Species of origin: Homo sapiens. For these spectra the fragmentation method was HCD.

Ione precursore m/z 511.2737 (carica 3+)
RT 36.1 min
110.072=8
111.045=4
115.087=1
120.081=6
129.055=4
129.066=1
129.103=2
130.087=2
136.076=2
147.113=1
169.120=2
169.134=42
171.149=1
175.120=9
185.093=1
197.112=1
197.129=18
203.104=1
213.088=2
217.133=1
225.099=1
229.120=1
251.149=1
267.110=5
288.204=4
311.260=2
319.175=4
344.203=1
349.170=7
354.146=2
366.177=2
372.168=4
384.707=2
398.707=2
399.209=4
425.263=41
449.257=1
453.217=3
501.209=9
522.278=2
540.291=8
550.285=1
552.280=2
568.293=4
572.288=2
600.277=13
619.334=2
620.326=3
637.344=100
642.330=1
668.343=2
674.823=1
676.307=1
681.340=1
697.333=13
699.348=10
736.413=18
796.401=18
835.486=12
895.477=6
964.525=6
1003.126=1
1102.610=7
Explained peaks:
* 175.12 = y1
* 288.20 = y2
* 425.26 = y3
* 540.29 = y4
* 637.34 = y5
* 319.18 = y5^2
* 736.41 = y6
* 835.49 = y7
* 964.53 = y8
* 668.34 = y11^2
* 197.13 = b2
* 568.29 = b5
* 697.33 = b6
* 349.17 = b6^2
* 796.40 = b7
* 398.71 = b7^2
* 895.48 = b8
* 522.28 = y4-18
* 619.33 = y5-18
* 550.29 = b5-18
* 169.13 = a2
* 185.09 = int. PD-28
* 213.09 = int. PD
* 225.10 = int. SH
* 229.12 = int. EV
* 251.15 = int. HL
* 267.11 = int. HE
* 366.18 = int. HEV
* 372.17 = int. FSH
* 501.21 = int. FSHE
* 110.07 = imm. H
* 120.08 = imm. F
Candidate peptides:
#1 PVFSHEVVPDHLR, secure, 99%
PTMs: none
Bonds covered: 9 of 12
Species: Homo sapiens
Measured neutral mass: 1530.799 Da